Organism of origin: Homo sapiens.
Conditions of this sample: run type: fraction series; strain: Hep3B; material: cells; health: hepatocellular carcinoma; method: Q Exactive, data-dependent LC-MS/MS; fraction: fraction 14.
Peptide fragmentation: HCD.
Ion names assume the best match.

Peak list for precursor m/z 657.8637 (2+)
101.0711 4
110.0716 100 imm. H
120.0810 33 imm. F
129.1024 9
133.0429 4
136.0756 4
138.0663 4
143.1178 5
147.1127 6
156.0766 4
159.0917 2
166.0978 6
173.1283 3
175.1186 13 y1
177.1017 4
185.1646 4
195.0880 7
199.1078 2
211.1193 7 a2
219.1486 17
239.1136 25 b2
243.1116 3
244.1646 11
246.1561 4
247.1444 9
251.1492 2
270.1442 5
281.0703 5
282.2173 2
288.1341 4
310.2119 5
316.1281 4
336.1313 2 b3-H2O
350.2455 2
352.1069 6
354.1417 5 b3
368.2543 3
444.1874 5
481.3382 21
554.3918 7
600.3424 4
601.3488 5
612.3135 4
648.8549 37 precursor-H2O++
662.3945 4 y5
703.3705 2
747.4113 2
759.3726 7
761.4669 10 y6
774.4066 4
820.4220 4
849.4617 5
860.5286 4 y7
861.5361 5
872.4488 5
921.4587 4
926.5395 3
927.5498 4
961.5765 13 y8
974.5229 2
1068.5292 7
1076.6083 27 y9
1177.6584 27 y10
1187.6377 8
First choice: HTDTVVNFLIR (confidence 99%)
Chemical formula: C59H95N17O17; Monoisotopic mass: 1313.7092 Da; Error: +2.8 ppm; Explained intensity: 54%; Taxon: Homo sapiens; Observed mass: 1313.713 Da